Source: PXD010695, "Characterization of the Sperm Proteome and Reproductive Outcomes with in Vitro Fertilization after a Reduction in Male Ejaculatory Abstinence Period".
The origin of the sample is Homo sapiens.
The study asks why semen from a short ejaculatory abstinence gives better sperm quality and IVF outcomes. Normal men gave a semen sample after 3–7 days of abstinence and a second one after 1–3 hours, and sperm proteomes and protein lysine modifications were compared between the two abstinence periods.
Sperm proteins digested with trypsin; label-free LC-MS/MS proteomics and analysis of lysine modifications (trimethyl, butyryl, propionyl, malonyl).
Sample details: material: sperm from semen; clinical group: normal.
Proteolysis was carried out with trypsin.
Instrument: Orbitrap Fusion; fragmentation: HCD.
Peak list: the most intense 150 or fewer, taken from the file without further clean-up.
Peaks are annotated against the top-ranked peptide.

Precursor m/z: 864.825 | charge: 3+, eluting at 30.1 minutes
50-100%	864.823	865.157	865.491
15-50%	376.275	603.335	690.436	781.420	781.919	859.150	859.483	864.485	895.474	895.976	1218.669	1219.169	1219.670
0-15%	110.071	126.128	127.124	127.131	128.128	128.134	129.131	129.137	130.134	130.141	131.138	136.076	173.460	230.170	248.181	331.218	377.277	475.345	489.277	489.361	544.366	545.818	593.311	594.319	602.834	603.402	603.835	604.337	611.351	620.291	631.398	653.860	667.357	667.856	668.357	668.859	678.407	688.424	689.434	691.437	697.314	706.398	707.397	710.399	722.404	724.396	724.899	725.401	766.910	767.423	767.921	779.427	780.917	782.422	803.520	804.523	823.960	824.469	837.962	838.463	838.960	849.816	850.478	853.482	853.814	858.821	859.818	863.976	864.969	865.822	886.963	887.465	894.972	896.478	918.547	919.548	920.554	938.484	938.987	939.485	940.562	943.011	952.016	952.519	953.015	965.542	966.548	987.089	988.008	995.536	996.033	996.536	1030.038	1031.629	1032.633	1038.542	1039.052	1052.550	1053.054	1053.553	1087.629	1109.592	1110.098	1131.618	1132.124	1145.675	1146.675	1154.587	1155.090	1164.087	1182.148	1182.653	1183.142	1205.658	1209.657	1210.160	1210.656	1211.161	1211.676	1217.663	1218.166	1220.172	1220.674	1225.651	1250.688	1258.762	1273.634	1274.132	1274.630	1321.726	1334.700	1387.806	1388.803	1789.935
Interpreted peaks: 376.275 (y1 +K[TMT6plex]), 489.361 (y2 +I), 603.402 (y3 +N), 690.436 (y4 +S), 803.520 (y5 +I), 918.547 (y6 +D), 1031.629 (y7 +I), 1145.675 (y8 +N), 1258.762 (y9 +L), 1387.806 (y10 +E), 987.089 (y13++ +K[TMT6plex]LD), 1131.618 (y15++ +C[Carbamidomethyl]E), 331.218 (b1 +[TMT6plex]-T), 620.291 (b3 +C[Carbamidomethyl]E), 489.277 (b4++ +K[TMT6plex]), 545.818 (b5++ +L), 1205.658 (b6 +D), 603.335 (b6++), 1334.700 (b7 +E), 667.856 (b7++), 724.396 (b8++ +L), 781.420 (b9++ +N), 837.962 (b10++ +I), 1789.935 (b11 +D), 895.474 (b11++), 952.016 (b12++ +I), 995.536 (b13++ +S), 1052.550 (b14++ +N), 886.963 (b11-NH3++), 943.011 (b12-H2O++), 858.821 (p-H2O+++), 859.150 (p-NH3+++), 864.823 (p+++), 230.170 (cleaved tag), 126.128 (reporter), 127.124 (reporter), 127.131 (reporter), 128.128 (reporter), 128.134 (reporter), 129.131 (reporter), 129.137 (reporter), 130.134 (reporter), 130.141 (reporter), 131.138 (reporter), 377.277 (y1 isotope), 603.835 (b6++ isotope), 604.337 (b6++ 2nd isotope), 668.357 (b7++ isotope), 668.859 (b7++ 2nd isotope), 691.437 (y4 isotope), 724.899 (b8++ isotope), 725.401 (b8++ 2nd isotope), 781.919 (b9++ isotope), 782.422 (b9++ 2nd isotope), 804.523 (y5 isotope), 838.463 (b10++ isotope), 838.960 (b10++ 2nd isotope), 859.483 (p-NH3+++ isotope), 859.818 (p-NH3+++ 2nd isotope), 865.157 (p+++ isotope), 865.491 (p+++ 2nd isotope), 865.822 (p+++ 3rd isotope), 887.465 (b11-NH3++ isotope), 895.976 (b11++ isotope), 896.478 (b11++ 2nd isotope), 919.548 (y6 isotope), 920.554 (y6 2nd isotope), 952.519 (b12++ isotope), 953.015 (b12++ 2nd isotope), 996.033 (b13++ isotope), 996.536 (b13++ 2nd isotope), 1032.633 (y7 isotope), 1053.054 (b14++ isotope), 1053.553 (b14++ 2nd isotope), 1132.124 (y15++ isotope), 1146.675 (y8 isotope), 1388.803 (y10 isotope)
Match: [TMT6plex]-TC[Carbamidomethyl]EK[TMT6plex]LDELNIDISNIK[TMT6plex]
Posterior probability: 99%
Chemical formula: C104[13C]12H197N24[15N]3O36S
Calculated monoisotopic mass: 2591.4449 Da
Matched intensity: 72%
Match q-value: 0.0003
Precursor neutral mass: 2591.453 Da